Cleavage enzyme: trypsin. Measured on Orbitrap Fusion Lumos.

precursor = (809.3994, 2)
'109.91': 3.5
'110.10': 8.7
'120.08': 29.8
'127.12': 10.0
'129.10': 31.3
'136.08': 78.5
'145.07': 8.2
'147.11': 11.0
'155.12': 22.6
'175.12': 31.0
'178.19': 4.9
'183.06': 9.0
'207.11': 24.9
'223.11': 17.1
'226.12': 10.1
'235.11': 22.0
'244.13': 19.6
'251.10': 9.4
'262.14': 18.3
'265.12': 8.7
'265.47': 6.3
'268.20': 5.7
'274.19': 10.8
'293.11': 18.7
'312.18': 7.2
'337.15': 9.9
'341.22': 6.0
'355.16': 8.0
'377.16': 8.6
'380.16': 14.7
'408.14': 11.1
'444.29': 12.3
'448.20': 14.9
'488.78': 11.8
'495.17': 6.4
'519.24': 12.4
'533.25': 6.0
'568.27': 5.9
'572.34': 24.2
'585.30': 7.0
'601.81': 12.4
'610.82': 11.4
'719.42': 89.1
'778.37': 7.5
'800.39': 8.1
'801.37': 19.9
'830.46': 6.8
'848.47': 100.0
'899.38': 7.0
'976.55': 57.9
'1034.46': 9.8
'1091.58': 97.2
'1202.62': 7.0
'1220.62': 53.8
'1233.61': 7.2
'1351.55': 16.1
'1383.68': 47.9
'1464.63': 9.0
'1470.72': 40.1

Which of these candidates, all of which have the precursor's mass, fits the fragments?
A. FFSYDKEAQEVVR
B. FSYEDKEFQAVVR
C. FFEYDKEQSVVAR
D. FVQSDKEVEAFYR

B, which is FSYEDKEFQAVVR. The number of matched b and y ions is 3 for A, 15 for B, 3 for C and 2 for D.

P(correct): 99%
Peak identities:
y1 175.12
y2 274.19
y4 444.29
y5 572.34
y6 719.42
y7 848.47
y8 976.55
y8^2 488.78
y9 1091.58
y10 1220.62
y10^2 610.82
y11 1383.68
y12 1470.72
b2 235.11
b7 899.38
y7-18 830.46
y10-18 1202.62
y10-18^2 601.81
b3-18 380.16
b6-17^2 377.16
a2 207.11
prec-18^2 800.39
SY-28 internal 223.11
DK internal 244.13
SY internal 251.10
YE-28 internal 265.12
YE internal 293.11
YED internal 408.14
SYED internal 495.17
Imm-F 120.08
Imm-Y 136.08